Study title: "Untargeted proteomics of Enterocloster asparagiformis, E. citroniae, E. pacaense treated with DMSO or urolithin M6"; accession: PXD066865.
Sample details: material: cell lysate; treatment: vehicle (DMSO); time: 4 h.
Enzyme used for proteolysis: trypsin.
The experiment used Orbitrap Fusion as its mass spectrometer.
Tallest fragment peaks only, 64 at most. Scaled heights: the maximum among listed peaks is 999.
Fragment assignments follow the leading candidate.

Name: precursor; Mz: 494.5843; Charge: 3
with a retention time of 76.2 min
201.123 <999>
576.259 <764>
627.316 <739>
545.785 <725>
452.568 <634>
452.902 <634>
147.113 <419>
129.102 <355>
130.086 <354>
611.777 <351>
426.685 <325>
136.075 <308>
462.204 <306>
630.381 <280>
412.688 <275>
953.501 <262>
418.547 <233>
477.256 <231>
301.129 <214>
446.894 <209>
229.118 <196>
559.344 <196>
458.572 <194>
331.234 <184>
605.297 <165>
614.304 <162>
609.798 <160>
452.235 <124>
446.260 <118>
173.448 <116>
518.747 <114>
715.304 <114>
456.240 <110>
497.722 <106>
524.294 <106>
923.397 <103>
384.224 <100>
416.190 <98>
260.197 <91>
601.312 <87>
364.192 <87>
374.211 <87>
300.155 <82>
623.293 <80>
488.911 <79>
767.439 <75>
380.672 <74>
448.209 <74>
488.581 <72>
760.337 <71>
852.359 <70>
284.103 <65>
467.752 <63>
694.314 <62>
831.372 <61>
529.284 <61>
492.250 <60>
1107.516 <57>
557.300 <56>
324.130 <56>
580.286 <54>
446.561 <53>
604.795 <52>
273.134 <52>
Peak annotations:
- y1, 147.113
- y2, 260.197
- y3, 331.234
- y4, 446.260
- y5, 559.344
- y6, 630.381
- y7, 767.439
- y7 2+, 384.224
- y9, 953.501
- y9 2+, 477.256
- y10 2+, 545.785
- y10 3+, 364.192
- y11 2+, 627.316
- y11 3+, 418.547
- y12 3+, 456.240
- b2, 229.118
- b6, 715.304
- b7, 852.359
- b7 2+, 426.685
- b8, 923.397
- b8 2+, 462.204
- b9 2+, 518.747
- b10 2+, 576.259
- b11 2+, 611.777
- y1-H2O, 129.102
- y1-NH3, 130.086
- a2, 201.123
- precursor-H2O 3+, 488.581
- precursor-NH3 3+, 488.911
- internal-YH-CO, 273.134
- internal-ALD, 300.155
- internal-YH, 301.129
- internal-HGE, 324.130
- imm(Y), 136.075
Assignment: DLYHGEHALDALK, probability 0.99
PTMs: none
Source protein: Alcohol dehydrogenase class IV (ABID13_000477, A0A3E2VK13)
Protein's organism: Enterocloster citroniae
Precursor neutral mass: 1480.731 Da